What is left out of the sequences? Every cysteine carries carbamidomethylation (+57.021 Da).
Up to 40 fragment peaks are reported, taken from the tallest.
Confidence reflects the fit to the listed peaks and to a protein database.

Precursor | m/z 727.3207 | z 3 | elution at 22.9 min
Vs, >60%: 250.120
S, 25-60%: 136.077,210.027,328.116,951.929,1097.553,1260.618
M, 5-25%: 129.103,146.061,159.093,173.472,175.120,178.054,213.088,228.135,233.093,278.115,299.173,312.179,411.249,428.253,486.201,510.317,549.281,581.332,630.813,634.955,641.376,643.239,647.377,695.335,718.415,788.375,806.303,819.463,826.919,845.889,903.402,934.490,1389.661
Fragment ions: y1 175.120, y2 312.179, y3 411.249, y4 510.317, y5 647.377, y6 718.415, y7 819.463, y8 934.490, y9 1097.553, y9++ 549.281, y10 1260.618, y10++ 630.813, y11 1389.661, y11++ 695.335, y12++ 788.375, y13++ 845.889, y14++ 903.402, y15++ 951.929, y15+++ 634.955, b2 278.115, a2 250.120, internal PD 213.088, internal PDD 328.116, internal PDDWE 643.239, internal PDDWEY 806.303, immonium Y 136.077, immonium W 159.093
What it could be:
* NYPDDWEYYDTAHVVHR (prob. 0.99)
PTMs: none
Elemental formula: C99H130N26O31
Explained intensity: 77%
Bonds covered: 15 of 16
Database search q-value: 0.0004
Protein match: Putative bacteriochlorophyllide d C-12(1)-methyltransferase (KsCSTR_20980, Q1Q2X1)
Species: Kuenenia stuttgartiensis
Stretches of unproven order: N1-Y2

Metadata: The biological material was derived from Candidatus Kuenenia stuttgartensis. Cell extract of the anammox bacterium Kuenenia stuttgartiensis strain CSTR1 was separated by size exclusion chromatography into 0.5 mL fractions. Each fraction and the crude extract were analysed by shotgun proteomics to map protein elution profiles. Conditions of this sample: run type: fraction series; strain: CSTR1; material: cell extract; extract: size exclusion fraction F18 (0.5 mL); fraction: F18. The peptides result from digestion with trypsin. Instrument: Orbitrap Fusion (fragmentation by HCD).